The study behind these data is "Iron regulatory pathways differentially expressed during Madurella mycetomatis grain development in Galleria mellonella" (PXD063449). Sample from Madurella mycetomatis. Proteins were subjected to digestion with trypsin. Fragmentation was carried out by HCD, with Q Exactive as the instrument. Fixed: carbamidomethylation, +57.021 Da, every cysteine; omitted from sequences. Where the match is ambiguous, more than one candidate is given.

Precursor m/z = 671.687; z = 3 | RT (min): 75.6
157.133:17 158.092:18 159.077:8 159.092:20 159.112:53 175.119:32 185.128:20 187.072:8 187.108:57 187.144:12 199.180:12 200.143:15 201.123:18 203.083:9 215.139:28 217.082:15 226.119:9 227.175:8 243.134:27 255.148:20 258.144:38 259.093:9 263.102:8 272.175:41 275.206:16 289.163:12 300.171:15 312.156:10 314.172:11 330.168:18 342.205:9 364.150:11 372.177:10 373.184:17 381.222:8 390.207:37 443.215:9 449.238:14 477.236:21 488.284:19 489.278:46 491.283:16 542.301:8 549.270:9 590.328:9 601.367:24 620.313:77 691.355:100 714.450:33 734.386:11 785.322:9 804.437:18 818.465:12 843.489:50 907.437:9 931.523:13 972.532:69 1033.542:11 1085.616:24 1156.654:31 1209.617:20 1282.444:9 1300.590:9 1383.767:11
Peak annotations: y_1 +R = 175.119, y_3 +GG = 289.163, y_4 +T = 390.207, y_5 +V = 489.278, y_6 +M = 620.313, y_7 +A = 691.355, y_8 +I = 804.437, y_11 +TGA = 1033.542, b_2 +IT = 215.139, b_3 +D = 330.168, b_4 +F = 477.236, b_5 +I = 590.328, b_11 = 1209.617, y_1-NH3 = 158.092, y_4-NH3 = 373.184, b_3-H2O = 312.156, a_2 = 187.144, a_4 = 449.238, TDF internal = 364.150
Best hit: ITDFIKFDTGAIAMVTGGR (99%)
Modified residues: none
Intensity explained: 37%
Bonds covered: 12 of 18
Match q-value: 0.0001
Protein match: 40S ribosomal protein S4 (MMYC01_200788, A0A175WHN2)
Protein positions: 169-187
Protein's organism: Madurella mycetomatis
Observed mass: 2012.039 Da
Likely also present: SVALEEIIEIAR, charge 2, m/z 671.88; its peaks: b_2 = 187.108, b_3 = 258.144, y_4 = 488.284, y_5 = 601.367, y_6 = 714.450, y_7 = 843.489, y_8 = 972.532, y_9 = 1085.616, y_10 = 1156.654